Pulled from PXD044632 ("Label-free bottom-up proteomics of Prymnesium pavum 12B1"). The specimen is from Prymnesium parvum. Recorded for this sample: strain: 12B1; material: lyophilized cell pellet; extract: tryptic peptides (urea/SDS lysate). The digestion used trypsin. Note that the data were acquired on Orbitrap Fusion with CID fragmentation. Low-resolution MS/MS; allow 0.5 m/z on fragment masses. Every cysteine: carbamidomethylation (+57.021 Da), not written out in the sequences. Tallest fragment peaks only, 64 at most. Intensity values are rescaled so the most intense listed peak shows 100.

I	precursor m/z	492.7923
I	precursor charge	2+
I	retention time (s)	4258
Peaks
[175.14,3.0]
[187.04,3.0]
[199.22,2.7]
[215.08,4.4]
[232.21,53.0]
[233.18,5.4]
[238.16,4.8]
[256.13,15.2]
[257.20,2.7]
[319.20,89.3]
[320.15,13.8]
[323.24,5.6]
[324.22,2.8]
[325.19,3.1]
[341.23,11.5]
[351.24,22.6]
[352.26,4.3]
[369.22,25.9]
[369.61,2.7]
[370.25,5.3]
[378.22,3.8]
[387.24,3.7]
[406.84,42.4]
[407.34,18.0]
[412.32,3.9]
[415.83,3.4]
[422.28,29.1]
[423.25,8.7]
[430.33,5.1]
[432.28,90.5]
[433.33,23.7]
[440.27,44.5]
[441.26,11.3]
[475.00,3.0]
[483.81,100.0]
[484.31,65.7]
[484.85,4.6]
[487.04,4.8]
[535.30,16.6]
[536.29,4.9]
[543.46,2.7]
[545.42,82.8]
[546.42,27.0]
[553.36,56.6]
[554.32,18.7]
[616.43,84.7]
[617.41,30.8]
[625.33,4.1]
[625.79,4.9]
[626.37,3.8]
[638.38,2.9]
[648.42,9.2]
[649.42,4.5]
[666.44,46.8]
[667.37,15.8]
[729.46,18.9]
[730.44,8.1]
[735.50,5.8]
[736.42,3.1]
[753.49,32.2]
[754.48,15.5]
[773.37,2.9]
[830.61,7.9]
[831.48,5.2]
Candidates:
#1 GPTLALISGR - confident, 99%
Precursor error: -6.4 ppm
Share of listed intensity explained: 83%
Cleavages seen: 8 of 9
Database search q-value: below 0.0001
Protein match: Gfo/Idh/MocA-like oxidoreductase N-terminal domain-containing protein (AB1Y20_012097, A0AB34IR29)
Location: 146-155
Taxon: Prymnesium parvum
Observed mass: 983.570 Da
Peak assignments: 175.14: y_1 | 215.08: y_2-NH3 | 232.21: y_2 | 238.16: b_3-H2O | 256.13: b_3 | 319.20: y_3 | 341.23: a_4 | 351.24: b_4-H2O | 352.26: b_4-H2O isotope | 369.22: b_4 | 412.32: a_5 | 415.83: y_8++ | 422.28: b_5-H2O | 423.25: b_5-H2O isotope | 432.28: y_4 | 433.33: y_4 isotope | 440.27: b_5 | 441.26: b_5 isotope | 483.81: parent-H2O++ | 535.30: b_6-H2O | 536.29: b_6-H2O isotope | 545.42: y_5 | 546.42: y_5 isotope | 553.36: b_6 | 554.32: b_6 isotope | 616.43: y_6 | 617.41: y_6 isotope | 648.42: b_7-H2O | 649.42: b_7-H2O isotope | 666.44: b_7 | 667.37: b_7 isotope | 729.46: y_7 | 730.44: y_7 isotope | 735.50: b_8-H2O | 736.42: b_8-H2O isotope | 753.49: b_8 | 754.48: b_8 isotope | 830.61: y_8 | 831.48: y_8 isotope